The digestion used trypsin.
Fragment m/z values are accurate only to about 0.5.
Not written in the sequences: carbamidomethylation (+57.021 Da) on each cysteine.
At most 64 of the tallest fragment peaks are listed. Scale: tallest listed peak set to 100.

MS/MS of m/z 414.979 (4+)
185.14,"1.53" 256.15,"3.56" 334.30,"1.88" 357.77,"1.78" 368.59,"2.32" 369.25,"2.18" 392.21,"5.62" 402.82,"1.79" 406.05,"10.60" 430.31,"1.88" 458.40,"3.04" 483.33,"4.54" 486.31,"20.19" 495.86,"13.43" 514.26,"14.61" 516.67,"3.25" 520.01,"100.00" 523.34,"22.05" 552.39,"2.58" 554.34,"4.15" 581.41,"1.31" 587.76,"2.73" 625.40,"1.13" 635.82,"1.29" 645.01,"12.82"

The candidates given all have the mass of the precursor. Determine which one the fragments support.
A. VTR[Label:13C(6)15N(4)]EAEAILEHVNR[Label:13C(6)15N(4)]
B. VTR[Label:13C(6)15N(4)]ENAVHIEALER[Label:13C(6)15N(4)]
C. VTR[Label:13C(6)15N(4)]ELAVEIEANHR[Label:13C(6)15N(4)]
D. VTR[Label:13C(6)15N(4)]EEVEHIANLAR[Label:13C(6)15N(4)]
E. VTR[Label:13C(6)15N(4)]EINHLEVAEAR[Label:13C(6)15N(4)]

Answer: D, VTR[Label:13C(6)15N(4)]EEVEHIANLAR[Label:13C(6)15N(4)]. Count the b and y ions that match: 5 for A, 5 for B, 6 for C, 19 for D and 8 for E.

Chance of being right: 0.99
Annotation:
256.15  y2
369.25  y3
483.33  y4
554.34  y5
516.67  y9++
520.01  y13+++
495.86  b8++
552.39  b9++
587.76  b10++
645.01  b11++
458.40  y8-H2O++
514.26  y13-H2O+++ or y13-NH3+++